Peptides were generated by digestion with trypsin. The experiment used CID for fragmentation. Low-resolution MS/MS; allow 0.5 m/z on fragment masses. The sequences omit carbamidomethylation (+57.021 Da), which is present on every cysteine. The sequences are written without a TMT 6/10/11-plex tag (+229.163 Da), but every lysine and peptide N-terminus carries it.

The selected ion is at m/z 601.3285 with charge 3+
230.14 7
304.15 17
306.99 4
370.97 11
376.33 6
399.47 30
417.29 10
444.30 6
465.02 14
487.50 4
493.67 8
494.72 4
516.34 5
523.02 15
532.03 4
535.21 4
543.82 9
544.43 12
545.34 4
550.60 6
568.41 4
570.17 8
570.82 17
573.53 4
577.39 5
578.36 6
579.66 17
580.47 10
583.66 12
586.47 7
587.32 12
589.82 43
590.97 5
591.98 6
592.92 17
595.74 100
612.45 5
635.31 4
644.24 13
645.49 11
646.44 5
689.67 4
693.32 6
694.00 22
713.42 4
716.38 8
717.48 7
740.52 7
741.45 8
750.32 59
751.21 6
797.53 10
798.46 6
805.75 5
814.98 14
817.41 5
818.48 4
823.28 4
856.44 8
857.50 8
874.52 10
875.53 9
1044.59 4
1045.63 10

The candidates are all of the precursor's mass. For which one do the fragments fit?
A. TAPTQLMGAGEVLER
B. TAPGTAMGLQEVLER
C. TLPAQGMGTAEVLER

Answer: C (TLPAQGMGTAEVLER). Compare the matched b and y ions: 4 for A, 5 for B and 13 for C.

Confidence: high
Peak labels: [(750.32, "b13^2"), (579.66, "b10^2"), (304.15, "y2"), (523.02, "y10-H2O^2"), (465.02, "b7^2"), (644.24, "b11^2"), (370.97, "b5^2"), (417.29, "y3"), (874.52, "y8"), (797.53, "b6"), (543.82, "b9^2"), (716.38, "y6"), (740.52, "b5"), (444.30, "b2"), (612.45, "b4"), (516.34, "y4"), (817.41, "y7"), (532.03, "y10^2"), (1044.59, "y10-H2O")]